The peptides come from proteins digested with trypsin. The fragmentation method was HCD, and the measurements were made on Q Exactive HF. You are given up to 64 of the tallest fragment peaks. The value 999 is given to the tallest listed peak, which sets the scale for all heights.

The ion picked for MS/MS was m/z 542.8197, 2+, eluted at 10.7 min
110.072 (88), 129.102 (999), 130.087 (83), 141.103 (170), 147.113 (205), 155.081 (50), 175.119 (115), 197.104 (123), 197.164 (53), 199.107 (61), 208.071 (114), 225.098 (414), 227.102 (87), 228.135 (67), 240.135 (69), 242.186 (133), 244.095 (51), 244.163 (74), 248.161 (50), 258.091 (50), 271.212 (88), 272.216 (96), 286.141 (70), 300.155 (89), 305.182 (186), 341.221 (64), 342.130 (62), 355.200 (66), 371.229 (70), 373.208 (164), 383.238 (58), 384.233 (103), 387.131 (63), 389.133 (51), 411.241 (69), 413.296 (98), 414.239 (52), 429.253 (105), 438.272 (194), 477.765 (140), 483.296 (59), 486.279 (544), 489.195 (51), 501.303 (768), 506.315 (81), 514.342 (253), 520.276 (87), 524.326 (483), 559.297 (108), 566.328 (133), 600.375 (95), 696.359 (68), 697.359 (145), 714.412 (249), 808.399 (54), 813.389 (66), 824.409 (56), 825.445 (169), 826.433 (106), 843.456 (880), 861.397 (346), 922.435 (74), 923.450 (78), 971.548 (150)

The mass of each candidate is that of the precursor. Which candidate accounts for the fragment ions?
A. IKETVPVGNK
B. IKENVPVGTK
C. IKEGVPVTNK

IKENVPVGTK, labeled B. The number of matched b and y ions is 8 for A, 11 for B and 7 for C.

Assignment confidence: 0.99
Peaks accounted for: 147.113 (y1 +K), 248.161 (y2 +T), 305.182 (y3 +G), 501.303 (y5 +PV), 600.375 (y6 +V), 714.412 (y7 +N), 843.456 (y8 +E), 971.548 (y9 +K), 486.279 (y9(2+)), 242.186 (b2 +IK), 371.229 (b3 +E), 129.102 (y1-H2O), 130.087 (y1-NH3), 483.296 (y5-H2O), 825.445 (y8-H2O), 826.433 (y8-NH3), 477.765 (y9-NH3(2+)), 566.328 (b5-H2O), 244.095 (internal EN), 355.200 (internal PVGT)